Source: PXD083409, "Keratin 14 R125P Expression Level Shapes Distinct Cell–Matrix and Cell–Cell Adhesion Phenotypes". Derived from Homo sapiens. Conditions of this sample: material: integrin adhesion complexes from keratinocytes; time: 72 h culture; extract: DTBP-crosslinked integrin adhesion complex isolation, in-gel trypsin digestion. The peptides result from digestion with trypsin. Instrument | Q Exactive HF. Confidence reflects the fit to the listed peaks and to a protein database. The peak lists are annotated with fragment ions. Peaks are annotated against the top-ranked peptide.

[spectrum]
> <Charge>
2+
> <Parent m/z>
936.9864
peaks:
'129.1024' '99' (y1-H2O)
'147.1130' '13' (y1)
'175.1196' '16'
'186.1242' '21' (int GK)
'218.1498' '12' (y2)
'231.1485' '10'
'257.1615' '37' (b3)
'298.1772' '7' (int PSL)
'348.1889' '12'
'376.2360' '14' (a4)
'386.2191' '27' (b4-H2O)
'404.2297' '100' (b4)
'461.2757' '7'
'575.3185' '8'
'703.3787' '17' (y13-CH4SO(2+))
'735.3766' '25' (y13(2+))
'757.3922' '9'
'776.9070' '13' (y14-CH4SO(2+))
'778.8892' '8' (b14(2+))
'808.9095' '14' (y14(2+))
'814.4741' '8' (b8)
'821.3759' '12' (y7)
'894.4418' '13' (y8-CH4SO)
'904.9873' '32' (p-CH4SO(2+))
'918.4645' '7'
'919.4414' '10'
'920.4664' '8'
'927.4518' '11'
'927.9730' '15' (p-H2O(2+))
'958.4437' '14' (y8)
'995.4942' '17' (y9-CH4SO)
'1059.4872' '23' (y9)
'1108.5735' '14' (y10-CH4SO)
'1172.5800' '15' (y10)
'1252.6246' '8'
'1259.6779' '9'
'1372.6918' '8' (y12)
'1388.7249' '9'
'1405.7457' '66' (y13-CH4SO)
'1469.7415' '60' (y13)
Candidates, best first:
#1 AGKFPSLLTHNENM(ox)VAK, 99%
Modified residues: oxidation on M14
Formula: C82H133N23O25S
Explained intensity: 85%
Measured neutral mass: 1871.958 Da
Order not shown by the fragments: A1-K3, S6-L7, N11-M14